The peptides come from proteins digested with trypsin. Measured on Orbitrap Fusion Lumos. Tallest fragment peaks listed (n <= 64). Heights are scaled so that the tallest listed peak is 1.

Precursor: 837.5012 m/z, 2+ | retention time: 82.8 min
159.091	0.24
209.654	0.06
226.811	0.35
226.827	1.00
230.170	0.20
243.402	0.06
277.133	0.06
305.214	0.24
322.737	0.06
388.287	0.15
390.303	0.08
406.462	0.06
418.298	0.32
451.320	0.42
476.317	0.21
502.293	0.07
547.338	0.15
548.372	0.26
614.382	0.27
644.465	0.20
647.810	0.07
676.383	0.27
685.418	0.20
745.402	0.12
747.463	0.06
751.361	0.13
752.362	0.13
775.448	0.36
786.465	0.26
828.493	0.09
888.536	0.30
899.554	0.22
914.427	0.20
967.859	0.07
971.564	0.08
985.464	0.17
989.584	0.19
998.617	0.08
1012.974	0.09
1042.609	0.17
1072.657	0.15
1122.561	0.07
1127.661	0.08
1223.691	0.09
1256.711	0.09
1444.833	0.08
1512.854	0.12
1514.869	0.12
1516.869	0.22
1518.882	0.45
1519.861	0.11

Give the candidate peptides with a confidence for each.
- [+304.2071]-LEEVLTAYK[+304.2071] 99%

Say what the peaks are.
451.320: y1 +K[+304.2071], 614.382: y2 +Y, 685.418: y3 +A, 786.465: y4 +T, 899.554: y5 +L, 998.617: y6 +V, 1127.661: y7 +E, 1256.711: y8 +E, 418.298: b1 +[+304.2071]-L, 547.338: b2 +E, 676.383: b3 +E, 775.448: b4 +V, 888.536: b5 +L, 989.584: b6 +T, 1223.691: b8 +AY, 971.564: b6-H2O, 1042.609: b7-H2O, 390.303: a1, 828.493: precursor-H2O 2+, 305.214: cleaved tag

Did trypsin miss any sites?
No site was missed.